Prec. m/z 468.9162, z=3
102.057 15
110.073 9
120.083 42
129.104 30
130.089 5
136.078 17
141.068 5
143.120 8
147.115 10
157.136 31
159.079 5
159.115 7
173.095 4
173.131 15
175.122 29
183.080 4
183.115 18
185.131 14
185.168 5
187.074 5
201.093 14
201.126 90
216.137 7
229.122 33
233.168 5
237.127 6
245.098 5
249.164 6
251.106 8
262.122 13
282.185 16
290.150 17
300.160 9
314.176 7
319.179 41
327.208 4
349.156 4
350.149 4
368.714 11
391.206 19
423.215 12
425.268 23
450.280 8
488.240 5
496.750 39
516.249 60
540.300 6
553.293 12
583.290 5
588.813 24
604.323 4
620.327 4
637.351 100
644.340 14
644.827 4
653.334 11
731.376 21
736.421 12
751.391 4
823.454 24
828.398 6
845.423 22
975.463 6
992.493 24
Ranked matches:
1. VEAIFNSKPEDR (prob. 99%)
Modified residues: none | Molecular formula: C61H97N17O21 | Theoretical neutral mass: 1403.7045 Da | Precursor mass error: +15.8 ppm | Cleavages seen: 10 of 11 | Precursor neutral mass: 1403.727 Da
Peak identities: 175.122 -> y1, 290.150 -> y2, 516.249 -> y4, 644.340 -> y5, 731.376 -> y6, 845.423 -> y7, 423.215 -> y7²⁺, 992.493 -> y8, 496.750 -> y8²⁺, 553.293 -> y9²⁺, 588.813 -> y10²⁺, 653.334 -> y11²⁺, 229.122 -> b2, 300.160 -> b3, 201.093 -> y3-H2O²⁺, 828.398 -> y7-NH3, 975.463 -> y8-NH3, 488.240 -> y8-NH3²⁺, 644.827 -> y11-NH3²⁺, 201.126 -> a2, 157.136 -> AI-CO internal, 185.131 -> AI internal, 216.137 -> SK internal, 262.122 -> FN internal, 314.176 -> EAI internal, 349.156 -> FNS internal, 102.057 -> Imm-E, 120.083 -> Imm-F
Further peaks fit a co-eluting peptide: ISVPDHIR, 2+, precursor 468.77. Ions: 425.268 -> y3, 540.300 -> y4, 637.351 -> y5, 736.421 -> y6, 823.454 -> y7

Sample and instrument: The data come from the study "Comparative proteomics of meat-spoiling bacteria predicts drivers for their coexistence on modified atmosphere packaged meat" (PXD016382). The sample: material: bacterial cells; medium: meat simulation medium; time: exponential growth phase. Protein cleavage by trypsin. Recorded with HCD fragmentation (instrument: Q Exactive HF-X).